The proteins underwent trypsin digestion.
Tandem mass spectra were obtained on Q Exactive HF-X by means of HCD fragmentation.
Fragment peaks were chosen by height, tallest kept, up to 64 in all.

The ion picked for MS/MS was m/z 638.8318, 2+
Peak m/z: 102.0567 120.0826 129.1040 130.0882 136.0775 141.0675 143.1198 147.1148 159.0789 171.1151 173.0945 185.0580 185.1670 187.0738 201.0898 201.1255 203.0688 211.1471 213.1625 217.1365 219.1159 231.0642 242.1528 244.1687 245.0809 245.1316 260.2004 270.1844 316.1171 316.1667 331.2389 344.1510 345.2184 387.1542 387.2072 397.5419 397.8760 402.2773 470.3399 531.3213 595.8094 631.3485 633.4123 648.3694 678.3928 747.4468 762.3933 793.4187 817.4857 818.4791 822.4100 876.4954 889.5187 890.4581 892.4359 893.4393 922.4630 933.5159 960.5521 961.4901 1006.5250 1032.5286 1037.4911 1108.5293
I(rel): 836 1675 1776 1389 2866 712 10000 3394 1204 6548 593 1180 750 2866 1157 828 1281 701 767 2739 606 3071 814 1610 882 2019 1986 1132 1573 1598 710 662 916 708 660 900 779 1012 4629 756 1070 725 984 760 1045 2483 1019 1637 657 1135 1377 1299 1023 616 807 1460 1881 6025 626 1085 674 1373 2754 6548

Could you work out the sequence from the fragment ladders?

The precursor appears at m/z 638.8318 with charge 2+; its neutral mass is 1275.649 Da.

Reading from the C-terminal end, the y series starts at water plus a proton (19.018):
y1 147.1148: +128.0970 = K
y2 260.2004: +113.0856 = L/I
y4 470.3399: +210.1395 = a gap consistent with L/I + P
y6 747.4468: +277.1069 = a gap consistent with N + Y
y7 876.4954: +129.0486 = E
y8 933.5159: +57.0205 = G
MH+ minus the last y ion: 343.14 = an unread stretch

b series read N-terminus first; origin at a proton (1.007):
b2 231.0642: +230.0569 = possibly D + D
b3 344.1510: +113.0868 = L/I

Putting the steps together: (230.0569 Da)LGE(277.1069 Da)(210.1395 Da)LK. This is not a full sequence. L = Leu or Ile.

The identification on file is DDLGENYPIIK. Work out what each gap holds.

DD accounts for the 230.0569 gap (calc. 230.054).
NY accounts for the 277.1069 gap (calc. 277.106).
PI accounts for the 210.1395 gap (calc. 210.137).
The whole peptide comes to 1275.635 Da, against 1275.649 measured.

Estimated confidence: 0.99
Ion assignments: 102.0567 immonium E, 129.1040 y1-18, 130.0882 y1-17, 136.0775 immonium Y, 147.1148 y1, 203.0688 a2, 231.0642 b2, 260.2004 y2, 344.1510 b3, 470.3399 y4, 747.4468 y6, 876.4954 y7, 933.5159 y8
Probable second peptide in the scan: AVADEDFEAALK, 2+, precursor 639.82. Ions: 171.1151 b2, 242.1528 b3, 331.2389 y3, 402.2773 y4, 531.3213 y5, 678.3928 y6, 793.4187 y7, 922.4630 y8, 1037.4911 y9, 1108.5293 y10